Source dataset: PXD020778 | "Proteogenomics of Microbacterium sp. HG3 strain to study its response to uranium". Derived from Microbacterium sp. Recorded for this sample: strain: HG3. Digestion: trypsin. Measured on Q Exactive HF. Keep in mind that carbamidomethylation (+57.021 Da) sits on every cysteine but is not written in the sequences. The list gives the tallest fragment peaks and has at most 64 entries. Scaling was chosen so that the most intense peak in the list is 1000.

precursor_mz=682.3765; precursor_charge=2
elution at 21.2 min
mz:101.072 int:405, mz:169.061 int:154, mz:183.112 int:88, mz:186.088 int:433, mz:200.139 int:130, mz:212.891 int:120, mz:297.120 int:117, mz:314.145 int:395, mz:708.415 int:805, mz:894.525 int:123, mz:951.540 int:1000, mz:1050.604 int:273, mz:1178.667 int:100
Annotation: imm. Q = 101.072; b2-NH3+ = 169.061; b2+ = 186.088; b3-NH3+ = 297.120; b3+ = 314.145; y6+ = 708.415; y8+ = 894.525; y9+ = 951.540; y10+ = 1050.604; y11+ = 1178.667
Best match: GQQVGSVPVHSLR (prob. 90%)
Modifications: none
Elemental formula: C58H98N20O18
Precursor error: +1.2 ppm
Bonds covered: 5 of 12
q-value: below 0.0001
Measured neutral mass: 1362.738 Da
Stretches of unproven order: G1-Q2, S6-V7, P8-R13